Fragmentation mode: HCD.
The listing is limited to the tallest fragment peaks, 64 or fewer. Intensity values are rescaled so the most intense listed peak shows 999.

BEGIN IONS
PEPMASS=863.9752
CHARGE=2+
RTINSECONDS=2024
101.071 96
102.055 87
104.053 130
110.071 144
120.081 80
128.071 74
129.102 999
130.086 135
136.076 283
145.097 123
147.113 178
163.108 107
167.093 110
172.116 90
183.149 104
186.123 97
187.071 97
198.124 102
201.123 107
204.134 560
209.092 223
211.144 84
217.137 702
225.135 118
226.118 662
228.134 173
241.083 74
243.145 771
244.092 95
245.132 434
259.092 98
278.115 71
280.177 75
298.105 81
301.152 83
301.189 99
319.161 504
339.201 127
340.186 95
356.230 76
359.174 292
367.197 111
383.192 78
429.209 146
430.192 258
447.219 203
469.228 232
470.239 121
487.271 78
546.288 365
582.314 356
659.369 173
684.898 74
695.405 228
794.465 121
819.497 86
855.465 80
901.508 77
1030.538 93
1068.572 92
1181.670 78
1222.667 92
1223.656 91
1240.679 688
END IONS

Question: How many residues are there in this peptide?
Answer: Length: 15 residues.

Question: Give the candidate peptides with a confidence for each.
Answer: MLNKPIEEIIVQN(deam)GK - secure, 99%

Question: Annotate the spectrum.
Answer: [(129.102, "y1-H2O"), (243.145, "int(NK)"), (217.137, "a2"), (1240.679, "y11"), (204.134, "y2"), (319.161, "y3"), (245.132, "b2"), (546.288, "y5"), (582.314, "int(PIEEI)"), (359.174, "b3"), (430.192, "y4-NH3"), (469.228, "int(PIEE)"), (447.219, "y4"), (147.113, "y1"), (228.134, "int(LN)"), (659.369, "y6"), (429.209, "y4-H2O"), (130.086, "y1-NH3"), (104.053, "imm M"), (470.239, "b4-NH3"), (183.149, "int(PI-CO)"), (259.092, "int(EE)"), (186.123, "y2-H2O"), (101.071, "imm Q"), (340.186, "int(PIE)"), (244.092, "int(QN(deam))"), (1030.538, "y9"), (1068.572, "b9"), (1222.667, "y11-H2O"), (1223.656, "y11-NH3"), (102.055, "imm E"), (211.144, "int(PI)"), (301.152, "y3-H2O"), (855.465, "p-NH3 2+"), (487.271, "b4"), (1181.670, "b10"), (356.230, "int(LNK)"), (241.083, "int(EE-H2O)")]